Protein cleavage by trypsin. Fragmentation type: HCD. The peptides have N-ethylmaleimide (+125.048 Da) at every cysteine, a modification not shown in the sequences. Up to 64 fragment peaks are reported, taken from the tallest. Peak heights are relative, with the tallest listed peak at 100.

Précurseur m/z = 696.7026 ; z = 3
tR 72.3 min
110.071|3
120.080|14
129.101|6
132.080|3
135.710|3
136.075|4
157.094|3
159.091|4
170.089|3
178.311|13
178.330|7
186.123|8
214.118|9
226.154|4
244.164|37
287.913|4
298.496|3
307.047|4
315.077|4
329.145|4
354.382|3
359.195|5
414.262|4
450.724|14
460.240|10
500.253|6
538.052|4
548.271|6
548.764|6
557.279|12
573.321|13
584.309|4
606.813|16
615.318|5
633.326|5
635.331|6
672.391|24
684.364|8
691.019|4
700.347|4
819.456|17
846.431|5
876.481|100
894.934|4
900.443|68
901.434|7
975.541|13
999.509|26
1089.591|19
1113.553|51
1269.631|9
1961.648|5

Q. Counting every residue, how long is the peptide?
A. 19 residues in total.

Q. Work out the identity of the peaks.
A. 244.164 (y2 +PK); 359.195 (y3 +D); 460.240 (y4 +T); 573.321 (y5 +L); 672.391 (y6 +V); 819.456 (y7 +F); 876.481 (y8 +G); 975.541 (y9 +V); 1089.591 (y10 +N); 684.364 (b6); 900.443 (b8 +TD); 450.724 (b8²⁺); 999.509 (b9 +V); 500.253 (b9²⁺); 1113.553 (b10 +N); 557.279 (b10²⁺); 606.813 (b11²⁺ +V); 1269.631 (b12 +G); 635.331 (b12²⁺); 129.101 (y1-H2O); 226.154 (y2-H2O); 901.434 (y17-NH3²⁺); 548.271 (b10-H2O²⁺); 548.764 (b10-NH3²⁺); 700.347 (b13-NH3²⁺); 691.019 (p-NH3³⁺); 186.123 (internal-VN-CO); 214.118 (internal-VN); 329.145 (internal-DVN); 120.080 (F immonium)

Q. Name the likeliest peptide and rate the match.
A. LRGIEDTDVNVGFVLTDPK
How sure: 0.99
Other candidates: none

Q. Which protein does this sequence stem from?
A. Eukaryotic peptide chain release factor GTP-binding subunit (Rt10032_c12g4733, A0A511KLG2, Rhodotorula toruloides), residues 900 to 918; the same sequence is also encoded elsewhere (other genes: 2).